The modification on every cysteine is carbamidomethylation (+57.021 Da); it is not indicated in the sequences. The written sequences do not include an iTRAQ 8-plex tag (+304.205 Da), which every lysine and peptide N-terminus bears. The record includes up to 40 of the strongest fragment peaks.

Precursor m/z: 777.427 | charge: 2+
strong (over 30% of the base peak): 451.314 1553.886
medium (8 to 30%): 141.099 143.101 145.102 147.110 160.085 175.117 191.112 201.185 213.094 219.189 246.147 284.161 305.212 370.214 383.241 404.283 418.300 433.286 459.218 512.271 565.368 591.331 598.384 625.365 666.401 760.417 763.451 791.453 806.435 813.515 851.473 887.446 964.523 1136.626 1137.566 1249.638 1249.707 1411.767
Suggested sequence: LTEDEINFIR (confidence 75%); or LFSGCSFK (confidence 5%)
Another sequence also explains some of the peaks.
Neutral mass: 1552.839 Da
Identified fragments, taking the likeliest candidate:
| m/z | ion |
|---|---|
| 305.212 | intact tag |
| 418.300 | b1 |
| 1249.638 | b8-17 |
| 175.117 | y1 |
| 791.453 | y6 |

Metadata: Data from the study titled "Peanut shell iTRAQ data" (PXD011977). This one is from Arachis hypogaea. Conditions of this sample: run type: fraction series; material: shell; extract: high-pH reversed-phase peptide fraction; itraq channels: mixed treatment conditions. The proteins were cleaved with trypsin. Measured on TripleTOF 5600.